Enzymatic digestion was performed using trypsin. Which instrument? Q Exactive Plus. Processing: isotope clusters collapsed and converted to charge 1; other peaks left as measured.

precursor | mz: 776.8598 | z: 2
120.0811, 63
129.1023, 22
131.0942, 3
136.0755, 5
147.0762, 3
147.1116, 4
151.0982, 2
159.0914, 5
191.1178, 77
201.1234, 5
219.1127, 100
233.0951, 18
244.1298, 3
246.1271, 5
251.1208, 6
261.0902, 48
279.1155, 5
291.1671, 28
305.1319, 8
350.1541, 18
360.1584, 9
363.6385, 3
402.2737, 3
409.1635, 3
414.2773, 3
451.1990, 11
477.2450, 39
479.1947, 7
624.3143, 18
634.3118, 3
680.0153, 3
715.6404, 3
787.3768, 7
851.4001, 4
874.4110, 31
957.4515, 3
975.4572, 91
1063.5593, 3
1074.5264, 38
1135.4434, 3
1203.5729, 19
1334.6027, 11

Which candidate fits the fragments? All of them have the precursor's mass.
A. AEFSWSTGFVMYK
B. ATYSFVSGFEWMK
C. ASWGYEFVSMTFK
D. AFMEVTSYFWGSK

D, which is AFMEVTSYFWGSK.

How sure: 0.99
Peaks accounted for:
- y1, 147.1116
- y3, 291.1671
- y4, 477.2450
- y5, 624.3143
- y6, 787.3768
- y7, 874.4110
- y8, 975.4572
- y9, 1074.5264
- y10, 1203.5729
- y11, 1334.6027
- b2, 219.1127
- b3, 350.1541
- b4, 479.1947
- y1-18, 129.1023
- y8-18, 957.4515
- a2, 191.1178
- a4, 451.1990
- int(VT), 201.1234
- int(ME-28), 233.0951
- int(FM-28), 251.1208
- int(ME), 261.0902
- int(FM), 279.1155
- int(MEV), 360.1584
- immonium F, 120.0811
- immonium Y, 136.0755
- immonium W, 159.0914